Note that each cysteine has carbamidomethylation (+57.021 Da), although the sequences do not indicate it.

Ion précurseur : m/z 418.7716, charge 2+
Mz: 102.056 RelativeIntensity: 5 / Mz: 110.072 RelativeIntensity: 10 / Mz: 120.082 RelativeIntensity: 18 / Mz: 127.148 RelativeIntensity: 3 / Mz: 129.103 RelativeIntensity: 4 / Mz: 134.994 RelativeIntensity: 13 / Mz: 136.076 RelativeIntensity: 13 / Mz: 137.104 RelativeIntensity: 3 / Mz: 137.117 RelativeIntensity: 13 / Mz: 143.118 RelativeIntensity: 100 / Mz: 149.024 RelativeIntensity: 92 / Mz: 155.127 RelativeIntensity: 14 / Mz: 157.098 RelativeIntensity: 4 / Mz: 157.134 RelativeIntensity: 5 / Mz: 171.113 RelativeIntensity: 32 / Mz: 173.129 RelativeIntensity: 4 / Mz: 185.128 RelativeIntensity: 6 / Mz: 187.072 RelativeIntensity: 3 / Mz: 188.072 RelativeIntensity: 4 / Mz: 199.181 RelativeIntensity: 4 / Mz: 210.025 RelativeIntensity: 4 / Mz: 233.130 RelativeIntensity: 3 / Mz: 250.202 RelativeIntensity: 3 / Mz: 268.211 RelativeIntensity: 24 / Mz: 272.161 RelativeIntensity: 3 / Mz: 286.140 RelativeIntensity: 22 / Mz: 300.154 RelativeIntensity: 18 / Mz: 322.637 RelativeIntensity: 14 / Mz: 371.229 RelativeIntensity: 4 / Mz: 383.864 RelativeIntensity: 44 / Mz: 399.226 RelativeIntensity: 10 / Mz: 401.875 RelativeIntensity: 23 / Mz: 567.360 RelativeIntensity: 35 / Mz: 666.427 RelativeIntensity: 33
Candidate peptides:
1. GLVGEIIK(+8) | 98%
Mods: a heavy SILAC label on K8 | Monoisotopic mass: 835.5259 Da | Mass error: +3.3 ppm | Bonds covered: 4 of 7 | Residues the ladder does not order: G1-L2, G4-I6
Fragment matches: {"imm. E": 102.06, "internal VG-CO": 129.10, "y1-H2O+": 137.12, "a2+": 143.12, "y1+": 155.13, "internal VG": 157.10, "b2+": 171.11, "internal GE": 187.07, "y2-H2O+": 250.20, "y2+": 268.21, "internal VGE": 286.14, "internal GEI": 300.15, "internal LVGE": 399.23, "y5+": 567.36, "y6+": 666.43}

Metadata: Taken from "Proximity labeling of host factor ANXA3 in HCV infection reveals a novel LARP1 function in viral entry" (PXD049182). SILAC-labeled Huh7.5 cells, biotin labeling, streptavidin pull-down of mixed light/heavy lysates, SDS-PAGE and in-gel trypsin digestion; nanoAcquity C18 60 min gradient, Q Exactive DDA top15 HCD. The sample: organism: Homo sapiens; hepatitis C virus; strain: Huh7.5; material: cell lysate streptavidin pull-down; extract: biotinylated proteins, streptavidin enrichment, in-gel trypsin digest. Digested with trypsin. For these measurements the instrument was Q Exactive and fragmentation was done by HCD.